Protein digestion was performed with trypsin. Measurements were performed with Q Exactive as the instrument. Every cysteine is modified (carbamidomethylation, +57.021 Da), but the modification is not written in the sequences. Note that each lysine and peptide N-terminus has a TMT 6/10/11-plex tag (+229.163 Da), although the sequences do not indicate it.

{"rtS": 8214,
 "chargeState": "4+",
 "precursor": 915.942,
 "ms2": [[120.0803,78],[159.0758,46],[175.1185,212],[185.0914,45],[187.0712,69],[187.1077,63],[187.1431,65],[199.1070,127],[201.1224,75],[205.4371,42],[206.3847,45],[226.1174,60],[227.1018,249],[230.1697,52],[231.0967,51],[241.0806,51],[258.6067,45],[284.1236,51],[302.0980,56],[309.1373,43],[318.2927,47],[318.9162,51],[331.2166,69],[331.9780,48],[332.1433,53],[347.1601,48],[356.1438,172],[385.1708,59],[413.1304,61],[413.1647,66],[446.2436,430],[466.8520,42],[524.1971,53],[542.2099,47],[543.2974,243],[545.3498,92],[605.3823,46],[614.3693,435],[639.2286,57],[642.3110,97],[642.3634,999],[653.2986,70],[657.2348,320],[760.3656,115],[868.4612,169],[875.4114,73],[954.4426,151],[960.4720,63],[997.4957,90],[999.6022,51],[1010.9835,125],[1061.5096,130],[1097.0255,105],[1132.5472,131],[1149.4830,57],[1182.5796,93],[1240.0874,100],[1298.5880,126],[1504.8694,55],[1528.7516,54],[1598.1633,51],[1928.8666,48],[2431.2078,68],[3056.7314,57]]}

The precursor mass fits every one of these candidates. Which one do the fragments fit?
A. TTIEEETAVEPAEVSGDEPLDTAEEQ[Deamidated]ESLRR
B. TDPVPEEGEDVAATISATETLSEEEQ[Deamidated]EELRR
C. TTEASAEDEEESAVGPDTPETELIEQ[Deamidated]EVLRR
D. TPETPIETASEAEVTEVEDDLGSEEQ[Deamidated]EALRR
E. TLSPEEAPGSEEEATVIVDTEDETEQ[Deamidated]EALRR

B, i.e. TDPVPEEGEDVAATISATETLSEEEQ[Deamidated]EELRR.

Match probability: 0.90
Assigned peaks:
- y_1, 175.1185
- y_7, 960.4720
- y_10^2, 653.2986
- y_12^2, 760.3656
- y_14^2, 875.4114
- y_16^2, 954.4426
- y_17^2, 1010.9835
- y_18^2, 1061.5096
- y_19^2, 1097.0255
- y_20^2, 1132.5472
- b_1, 331.2166
- b_2, 446.2436
- b_3, 543.2974
- b_4, 642.3634
- b_6, 868.4612
- b_7, 997.4957
- b_10, 1298.5880
- a_4, 614.3693
- SA internal, 159.0758
- EG internal, 187.0712
- PE-CO internal, 199.1070
- IS internal, 201.1224
- PE internal, 227.1018
- TE internal, 231.0967
- GED internal, 302.0980
- TET internal, 332.1433
- PEE internal, 356.1438
- PEEG internal, 413.1647
- PEEGE internal, 542.2099
- PEEGED internal, 657.2348
- tag ion, 230.1697